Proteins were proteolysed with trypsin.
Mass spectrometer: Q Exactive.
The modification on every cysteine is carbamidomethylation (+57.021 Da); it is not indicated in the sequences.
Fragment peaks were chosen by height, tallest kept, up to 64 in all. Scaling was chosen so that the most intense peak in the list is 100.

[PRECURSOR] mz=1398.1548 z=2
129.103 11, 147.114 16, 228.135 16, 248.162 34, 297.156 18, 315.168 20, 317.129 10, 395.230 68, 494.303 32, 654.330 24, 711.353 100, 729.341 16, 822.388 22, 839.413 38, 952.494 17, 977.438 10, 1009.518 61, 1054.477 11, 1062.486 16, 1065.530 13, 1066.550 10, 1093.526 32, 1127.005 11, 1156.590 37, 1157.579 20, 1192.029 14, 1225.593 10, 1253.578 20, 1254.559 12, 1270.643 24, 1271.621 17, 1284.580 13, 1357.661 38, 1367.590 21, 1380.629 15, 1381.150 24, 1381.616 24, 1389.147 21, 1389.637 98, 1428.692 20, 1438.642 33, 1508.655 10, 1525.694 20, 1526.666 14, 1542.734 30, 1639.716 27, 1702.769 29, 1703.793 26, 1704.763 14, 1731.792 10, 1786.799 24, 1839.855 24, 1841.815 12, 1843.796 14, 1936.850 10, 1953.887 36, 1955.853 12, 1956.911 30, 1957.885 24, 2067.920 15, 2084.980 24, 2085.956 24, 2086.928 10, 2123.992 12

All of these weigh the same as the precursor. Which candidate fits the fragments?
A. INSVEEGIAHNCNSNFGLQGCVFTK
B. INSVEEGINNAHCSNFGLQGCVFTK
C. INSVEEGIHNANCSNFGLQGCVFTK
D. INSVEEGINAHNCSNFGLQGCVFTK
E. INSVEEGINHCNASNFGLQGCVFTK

The answer is E. b and y ions with a match: 28 for A, 29 for B, 30 for C, 29 for D and 35 for E.

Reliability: 99%
Peaks accounted for: y6 = 711.353; p-17^2+ = 1389.637; y3 = 395.230; y9 = 1009.518; y12 = 1357.661; y7 = 839.413; y10 = 1156.590; y17 = 1953.887; y2 = 248.162; b13 = 1438.642; b10 = 1093.526; y4 = 494.303; y14 = 1542.734; b18 = 1956.911; y15 = 1702.769; b15 = 1639.716; y5 = 654.330; y16 = 1839.855; y11 = 1270.643; b16 = 1786.799; b19 = 2084.980; y7-17 = 822.388; p-18^2+ = 1389.147; b12 = 1367.590; b3 = 315.168; b14 = 1525.694; b11 = 1253.578; y13 = 1428.692; b3-18 = 297.156; y8 = 952.494; y19^2+ = 1062.486; b2 = 228.135; b7 = 729.341; y1 = 147.114; b19-17 = 2067.920; b17 = 1843.796; b22-18^2+ = 1192.029; y23^2+ = 1284.580; a10 = 1065.530; y19 = 2123.992; y1-18 = 129.103; y20^2+ = 1127.005; b14-17 = 1508.655; int(GCV) = 317.129; y17-17 = 1936.850; y17^2+ = 977.438